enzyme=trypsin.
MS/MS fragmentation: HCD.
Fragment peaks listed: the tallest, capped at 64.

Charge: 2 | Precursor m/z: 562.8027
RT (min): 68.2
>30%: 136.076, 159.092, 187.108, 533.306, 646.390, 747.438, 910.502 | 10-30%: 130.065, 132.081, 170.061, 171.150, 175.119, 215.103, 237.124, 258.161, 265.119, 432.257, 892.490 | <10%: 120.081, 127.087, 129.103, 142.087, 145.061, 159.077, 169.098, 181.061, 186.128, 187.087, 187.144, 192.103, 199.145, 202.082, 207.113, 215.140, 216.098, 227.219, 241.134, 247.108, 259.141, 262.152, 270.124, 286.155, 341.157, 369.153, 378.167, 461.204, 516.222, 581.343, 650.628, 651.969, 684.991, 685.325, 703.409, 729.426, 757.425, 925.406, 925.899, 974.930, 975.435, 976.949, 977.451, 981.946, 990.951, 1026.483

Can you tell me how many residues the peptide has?
It contains 10 residues.

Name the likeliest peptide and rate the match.
1. DVYTLTGVTR (almost certain)

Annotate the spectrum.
{"imm. Y": 136.08, "int TG": 159.08, "y(1)": 175.12, "a(2)": 187.11, "int TL-28": 187.14, "b(2)": 215.10, "int TL": 215.14, "int YT-28": 237.12, "int YT-18": 247.11, "y(2)-17": 259.14, "int YT": 265.12, "b(3)": 378.17, "y(4)": 432.26, "b(4)-18": 461.20, "y(5)": 533.31, "y(6)": 646.39, "y(7)-18": 729.43, "y(7)": 747.44, "y(8)-18": 892.49, "y(8)": 910.50}

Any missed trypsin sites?
There are none.

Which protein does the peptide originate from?
CD166 antigen homolog A (alcama, Q90460), residues 289 to 298.